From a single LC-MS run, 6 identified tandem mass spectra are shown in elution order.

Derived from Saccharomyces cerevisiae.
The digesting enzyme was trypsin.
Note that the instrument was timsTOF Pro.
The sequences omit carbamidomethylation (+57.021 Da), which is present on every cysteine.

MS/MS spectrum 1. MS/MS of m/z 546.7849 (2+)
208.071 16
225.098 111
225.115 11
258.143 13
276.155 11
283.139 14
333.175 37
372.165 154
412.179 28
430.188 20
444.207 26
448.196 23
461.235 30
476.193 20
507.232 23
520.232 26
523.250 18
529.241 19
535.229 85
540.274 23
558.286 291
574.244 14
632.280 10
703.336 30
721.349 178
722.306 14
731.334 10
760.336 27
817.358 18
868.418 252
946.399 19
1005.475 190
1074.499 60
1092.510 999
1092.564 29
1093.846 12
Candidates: {"HSFYKPWK": 0.85, "other": 0.15}
Modifications: none
Molecular formula: C55H73N13O11
Explained intensity: 14%
Measured neutral mass: 1091.555 Da
Order not fixed by the main ion series: H1-S2, K5-K8
Fragment matches:
372.165  b(3)
225.098  b(2)
535.229  b(4)
1092.564  precursor
507.232  a(4)

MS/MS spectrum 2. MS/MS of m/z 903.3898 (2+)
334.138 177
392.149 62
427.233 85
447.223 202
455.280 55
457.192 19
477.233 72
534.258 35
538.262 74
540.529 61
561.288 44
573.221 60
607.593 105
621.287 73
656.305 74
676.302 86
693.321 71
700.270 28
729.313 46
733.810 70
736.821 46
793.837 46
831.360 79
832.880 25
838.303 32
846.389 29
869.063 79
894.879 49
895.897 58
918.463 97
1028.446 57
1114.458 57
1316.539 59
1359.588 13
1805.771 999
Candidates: {"FGEISSASNCTDFQSR": 0.90}
Modifications: only the fixed ones
Molecular formula: C74H112N22O29S
Explained intensity: 51%
Measured neutral mass: 1804.765 Da
Order not fixed by the main ion series: F1-E3, S8-R16
Fragment matches:
1805.771  precursor
447.223  b(4)
334.138  b(3)
621.287  b(6)
1114.458  y(9)
894.879  precursor-NH3++
736.821  y(13)++
534.258  b(5)

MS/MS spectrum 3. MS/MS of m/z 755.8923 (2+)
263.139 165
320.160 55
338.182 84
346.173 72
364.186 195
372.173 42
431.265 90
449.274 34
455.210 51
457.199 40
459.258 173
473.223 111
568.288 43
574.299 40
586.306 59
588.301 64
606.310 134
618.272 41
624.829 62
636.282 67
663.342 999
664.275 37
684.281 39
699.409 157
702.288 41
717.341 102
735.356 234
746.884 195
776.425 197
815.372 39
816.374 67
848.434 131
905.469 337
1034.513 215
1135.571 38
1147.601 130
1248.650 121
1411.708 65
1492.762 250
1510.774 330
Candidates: {"VYTLEEIPVEYR": 0.99}
Modifications: none
Molecular formula: C70H107N15O22
Explained intensity: 79%
Measured neutral mass: 1509.770 Da
Order not fixed by the main ion series: P8-E10, Y11-R12
Fragment matches:
663.342  y(5)
905.469  y(7)
1510.774  precursor
735.356  b(6)
1034.513  y(8)
776.425  y(6)
746.884  precursor-H2O++
364.186  b(3)
459.258  b(4)-H2O
263.139  b(2)
606.310  b(5)
848.434  b(7)
1147.601  y(9)
1248.650  y(10)
473.223  int(TLEE)
717.341  b(6)-H2O
338.182  y(2)
346.173  b(3)-H2O
1411.708  y(11)
588.301  b(5)-H2O
624.829  y(10)++
372.173  int(LEE)
574.299  y(9)++

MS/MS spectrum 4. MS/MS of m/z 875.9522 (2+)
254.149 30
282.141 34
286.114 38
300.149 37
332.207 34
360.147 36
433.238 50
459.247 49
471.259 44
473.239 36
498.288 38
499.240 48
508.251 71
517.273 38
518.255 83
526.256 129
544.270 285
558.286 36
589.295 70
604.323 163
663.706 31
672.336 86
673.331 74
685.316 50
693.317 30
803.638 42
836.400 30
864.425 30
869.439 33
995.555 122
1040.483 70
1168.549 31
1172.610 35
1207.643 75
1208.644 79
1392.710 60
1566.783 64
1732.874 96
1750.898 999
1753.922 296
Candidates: {"LASSGQPDPLINTYFK": 0.90}
Modifications: none
Molecular formula: C80H123N19O25
Explained intensity: 59%
Measured neutral mass: 1749.890 Da
Order not fixed by the main ion series: L1-A2, G5-Q6, P7-D8, P9-I11, T13-K16
Fragment matches:
1750.898  precursor
544.270  b(6)
604.323  y(10)++
526.256  b(6)-H2O
995.555  y(8)
672.336  y(5)
1208.644  y(10) isotope
1207.643  y(10)
1566.783  y(14)
1392.710  y(12)
498.288  y(8)++
558.286  y(4)
254.149  b(3)-H2O

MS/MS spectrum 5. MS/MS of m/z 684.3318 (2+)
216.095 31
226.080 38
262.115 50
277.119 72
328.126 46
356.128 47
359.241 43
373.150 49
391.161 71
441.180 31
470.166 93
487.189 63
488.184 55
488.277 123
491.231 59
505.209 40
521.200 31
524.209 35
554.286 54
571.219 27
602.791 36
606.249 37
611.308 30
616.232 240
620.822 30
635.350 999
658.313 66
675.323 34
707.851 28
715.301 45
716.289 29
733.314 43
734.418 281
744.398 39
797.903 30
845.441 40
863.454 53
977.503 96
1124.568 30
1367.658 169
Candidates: {"ENFNEVFEAIR": 0.99}
Modifications: none
Molecular formula: C61H90N16O20
Explained intensity: 77%
Measured neutral mass: 1366.649 Da
Order not fixed by the main ion series: E1-N2, A9-R11
Fragment matches:
635.350  y(5)
734.418  y(6)
616.232  b(5)-H2O
1367.658  precursor
488.277  y(4)
977.503  y(8)
277.119  int(FE)
391.161  b(3)
487.189  b(4)-H2O
488.184  b(4)-NH3
863.454  y(7)
373.150  b(3)-H2O
715.301  b(6)-H2O
359.241  y(3)
733.314  b(6)
505.209  b(4)
845.441  y(7)-H2O
226.080  b(2)-H2O
675.323  precursor-H2O++
216.095  a(2)
1124.568  y(9)
716.289  b(6)-NH3

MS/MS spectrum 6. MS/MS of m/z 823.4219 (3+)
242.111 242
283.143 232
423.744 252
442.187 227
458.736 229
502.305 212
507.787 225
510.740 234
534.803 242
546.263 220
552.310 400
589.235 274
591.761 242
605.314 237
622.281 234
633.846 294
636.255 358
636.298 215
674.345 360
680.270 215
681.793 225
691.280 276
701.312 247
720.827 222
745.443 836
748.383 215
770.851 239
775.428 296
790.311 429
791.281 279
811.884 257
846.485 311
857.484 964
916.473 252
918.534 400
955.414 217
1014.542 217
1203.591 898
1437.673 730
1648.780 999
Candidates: {"LAPTYQELADTYANATSDVLIAK": 0.90}
Modifications: none
Molecular formula: C110H174N26O38
Explained intensity: 28%
Measured neutral mass: 2467.244 Da
Order not fixed by the main ion series: L1-Q6, E7-L8, A9-T11, Y12-A13, N14-A15, S17-K23
Fragment matches:
1203.591  b(11)
745.443  y(7)
1437.673  b(13)
674.345  b(6)
846.485  y(8)
423.744  y(8)++
916.473  b(8)
1014.542  y(10)-NH3